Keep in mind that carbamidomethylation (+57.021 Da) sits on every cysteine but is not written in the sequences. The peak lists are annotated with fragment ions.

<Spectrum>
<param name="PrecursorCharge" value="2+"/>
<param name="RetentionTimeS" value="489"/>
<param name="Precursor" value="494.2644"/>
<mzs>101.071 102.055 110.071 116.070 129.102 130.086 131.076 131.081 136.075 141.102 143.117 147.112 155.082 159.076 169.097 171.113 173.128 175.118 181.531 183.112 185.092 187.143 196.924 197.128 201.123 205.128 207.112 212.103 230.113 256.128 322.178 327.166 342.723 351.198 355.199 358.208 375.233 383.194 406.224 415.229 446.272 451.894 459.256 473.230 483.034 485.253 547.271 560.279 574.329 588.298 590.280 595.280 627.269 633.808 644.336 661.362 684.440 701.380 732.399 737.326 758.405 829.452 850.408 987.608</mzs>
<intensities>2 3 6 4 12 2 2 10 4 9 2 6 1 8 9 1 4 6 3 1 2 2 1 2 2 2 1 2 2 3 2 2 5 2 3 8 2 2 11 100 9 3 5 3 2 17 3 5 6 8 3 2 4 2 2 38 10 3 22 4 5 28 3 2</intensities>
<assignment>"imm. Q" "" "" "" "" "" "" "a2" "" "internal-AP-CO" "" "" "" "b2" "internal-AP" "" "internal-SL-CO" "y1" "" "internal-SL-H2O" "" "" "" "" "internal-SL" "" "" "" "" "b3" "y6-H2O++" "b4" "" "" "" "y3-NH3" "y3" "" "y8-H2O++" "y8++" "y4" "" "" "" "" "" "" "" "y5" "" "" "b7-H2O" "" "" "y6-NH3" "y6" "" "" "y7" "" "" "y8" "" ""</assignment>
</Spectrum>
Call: SAPASQASLR
Est. probability: 99%
Not ruled out: none close
Monoisotopic mass: 986.5145 Da
Error: -0.3 ppm
Cleavages seen: 7 of 9
Organism: Homo sapiens
Neutral mass: 986.514 Da
Residues the ladder does not order: S1-A2, S8-L9

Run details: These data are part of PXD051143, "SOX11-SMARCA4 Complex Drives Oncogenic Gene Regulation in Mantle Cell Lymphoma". This sample is of Homo sapiens origin. Recorded for this sample: strain: JVM2; material: nuclear protein extract; genotype: BioID2-SOX11 fusion; treatment: doxycycline 0.1 ug/mL and biotin 50 uM; time: 24 h; extract: streptavidin pull-down of biotinylated proteins. Digestion protease: trypsin. These are HCD spectra acquired on Orbitrap Fusion Lumos.